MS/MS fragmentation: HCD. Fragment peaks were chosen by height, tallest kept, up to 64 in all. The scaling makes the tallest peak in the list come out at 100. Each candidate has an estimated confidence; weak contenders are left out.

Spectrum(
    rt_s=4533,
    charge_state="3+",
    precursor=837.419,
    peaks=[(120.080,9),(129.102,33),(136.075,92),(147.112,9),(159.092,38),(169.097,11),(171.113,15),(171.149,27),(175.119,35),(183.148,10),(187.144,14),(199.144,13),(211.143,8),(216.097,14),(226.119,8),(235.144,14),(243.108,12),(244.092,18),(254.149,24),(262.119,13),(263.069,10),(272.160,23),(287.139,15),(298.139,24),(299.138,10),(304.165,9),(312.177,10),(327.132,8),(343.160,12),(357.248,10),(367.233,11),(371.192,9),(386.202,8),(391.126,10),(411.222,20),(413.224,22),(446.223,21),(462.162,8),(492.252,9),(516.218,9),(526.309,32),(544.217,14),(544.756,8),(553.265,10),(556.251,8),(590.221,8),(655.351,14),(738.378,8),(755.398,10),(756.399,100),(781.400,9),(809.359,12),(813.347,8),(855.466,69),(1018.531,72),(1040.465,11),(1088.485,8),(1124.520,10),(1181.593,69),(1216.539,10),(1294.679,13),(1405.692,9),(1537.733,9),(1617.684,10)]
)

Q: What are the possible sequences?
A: IGTINQQAM[Oxidation]DQLYYVTELTHR
Confidence in the match: very high

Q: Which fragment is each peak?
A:
mz,ion
136.075,immonium Y
171.113,b2
175.119,y1
216.097,int(DQ-CO)
243.108,int(NQ)
244.092,int(DQ)
254.149,b3-H2O
263.069,int(M[Oxidation]D)
272.160,b3
299.138,int(YY-CO)
312.177,y2
327.132,int(YY)
367.233,b4-H2O
386.202,int(GTIN)
391.126,int(M[Oxidation]DQ)
413.224,y3
462.162,int(QAM[Oxidation]D)
526.309,y4
655.351,y5
738.378,b7-NH3
755.398,b7
756.399,y6
855.466,y7
1018.531,y8
1181.593,y9
1294.679,y10

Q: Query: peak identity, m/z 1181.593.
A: Peak at m/z 1181.593, assigned y9: the last 9 residues (YYVTELTHR), charge 1+.

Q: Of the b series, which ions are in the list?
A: b2, b3 and b7.

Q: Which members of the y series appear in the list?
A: y1, y2, y3, y4, y5, y6, y7, y8, y9 and y10.

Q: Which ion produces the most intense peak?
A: The m/z 756.399 peak is y6, meaning the last 6 residues (TELTHR), charge 1+.